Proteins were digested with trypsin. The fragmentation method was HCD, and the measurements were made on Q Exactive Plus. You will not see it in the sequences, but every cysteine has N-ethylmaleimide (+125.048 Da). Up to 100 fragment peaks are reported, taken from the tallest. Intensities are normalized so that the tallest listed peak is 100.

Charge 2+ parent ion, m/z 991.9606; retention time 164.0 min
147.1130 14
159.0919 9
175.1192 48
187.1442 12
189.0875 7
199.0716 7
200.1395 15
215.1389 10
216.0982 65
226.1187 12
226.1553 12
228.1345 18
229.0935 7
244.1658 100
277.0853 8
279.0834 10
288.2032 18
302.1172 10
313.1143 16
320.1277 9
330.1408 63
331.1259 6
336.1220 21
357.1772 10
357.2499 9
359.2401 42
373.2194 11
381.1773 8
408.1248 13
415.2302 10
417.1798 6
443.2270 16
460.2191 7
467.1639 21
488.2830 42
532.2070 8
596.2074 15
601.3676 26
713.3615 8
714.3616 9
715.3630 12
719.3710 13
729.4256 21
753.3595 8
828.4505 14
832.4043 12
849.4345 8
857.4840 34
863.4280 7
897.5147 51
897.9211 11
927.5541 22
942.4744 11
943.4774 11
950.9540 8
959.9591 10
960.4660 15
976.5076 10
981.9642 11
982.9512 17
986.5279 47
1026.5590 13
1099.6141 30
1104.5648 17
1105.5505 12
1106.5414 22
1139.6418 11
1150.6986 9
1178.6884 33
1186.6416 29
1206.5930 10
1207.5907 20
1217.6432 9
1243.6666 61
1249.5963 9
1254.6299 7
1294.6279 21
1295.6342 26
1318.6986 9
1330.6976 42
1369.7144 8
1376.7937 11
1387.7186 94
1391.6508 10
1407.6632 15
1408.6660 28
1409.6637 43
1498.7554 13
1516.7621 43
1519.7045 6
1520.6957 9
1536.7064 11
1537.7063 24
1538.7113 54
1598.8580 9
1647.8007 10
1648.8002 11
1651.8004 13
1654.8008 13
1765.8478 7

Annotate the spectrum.
mz,ion
175.12,y_1
189.09,b_2
288.20,y_2
302.12,b_3-H2O
320.13,b_3
331.13,int EGSG
359.24,y_3
408.12,int MM[Oxidation]E
467.16,b_4
488.28,y_4
532.21,b_5-CH4SO
596.21,b_5
601.37,y_5
729.43,y_6
832.40,y_15++
857.48,y_7
897.92,y_16++
959.96,precursor-CH4SO++
960.47,precursor-CH4SO++ 13C
982.95,precursor-H2O++
986.53,y_8
1099.61,y_9
1186.64,y_10
1243.67,y_11
1330.70,y_12
1369.71,y_13-H2O
1387.72,y_13
1498.76,y_14-H2O
1516.76,y_14

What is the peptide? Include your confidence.
* TSMM[Oxidation]EGSGSLEQQLEALR [95%]

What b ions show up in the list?
b2, b3, b4 and b5.

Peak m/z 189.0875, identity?
Ion: b_2. m/z: 189.0875. Corresponds to the first 2 residues (TS), charge 1+.